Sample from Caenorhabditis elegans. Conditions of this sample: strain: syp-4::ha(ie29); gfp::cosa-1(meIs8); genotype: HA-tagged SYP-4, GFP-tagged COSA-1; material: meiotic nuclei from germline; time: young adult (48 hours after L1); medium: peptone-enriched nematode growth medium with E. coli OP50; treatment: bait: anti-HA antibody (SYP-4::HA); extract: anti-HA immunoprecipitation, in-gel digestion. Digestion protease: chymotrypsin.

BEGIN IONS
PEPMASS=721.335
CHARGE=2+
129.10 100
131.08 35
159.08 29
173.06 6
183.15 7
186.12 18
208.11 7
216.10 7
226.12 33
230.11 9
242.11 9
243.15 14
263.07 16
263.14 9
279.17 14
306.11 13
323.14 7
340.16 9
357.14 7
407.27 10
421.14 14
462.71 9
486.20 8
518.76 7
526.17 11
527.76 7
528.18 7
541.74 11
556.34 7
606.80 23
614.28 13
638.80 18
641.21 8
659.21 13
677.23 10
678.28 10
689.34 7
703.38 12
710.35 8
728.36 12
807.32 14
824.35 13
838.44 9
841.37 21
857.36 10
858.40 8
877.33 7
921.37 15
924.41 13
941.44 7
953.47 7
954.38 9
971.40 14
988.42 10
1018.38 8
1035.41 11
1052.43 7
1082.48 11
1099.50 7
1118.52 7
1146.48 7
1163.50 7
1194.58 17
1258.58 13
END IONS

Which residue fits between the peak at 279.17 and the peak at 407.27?
The difference is 128.10, which corresponds to lysine (K), residue mass 128.09.

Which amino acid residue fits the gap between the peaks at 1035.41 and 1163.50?
The interval measures 128.09 and matches lysine (K), residue mass 128.09.

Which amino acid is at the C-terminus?
Phenylalanine, i.e. F.

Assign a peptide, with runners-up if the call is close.
  SAM(ox)DKEENNKLF 99%

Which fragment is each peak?
a2: 131.08
b2: 159.08
b3-64: 242.11
y2: 279.17
b3: 306.11
b4-64: 357.14
y3: 407.27
b4: 421.14
b6-64: 614.28
b11^2+: 638.80
b6: 678.28
prec-64^2+: 689.34
b7: 807.32
b8-64: 857.36
b8: 921.37
b9-17: 1018.38
b9: 1035.41
b10-64: 1099.50
b10-17: 1146.48
b10: 1163.50
b11-18: 1258.58

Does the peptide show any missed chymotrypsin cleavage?
1 found, after L11.

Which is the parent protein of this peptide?
FACT complex subunit ssrp1-B (hmg-3, O01683), residues 406 to 417.

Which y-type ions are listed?
y2 and y3.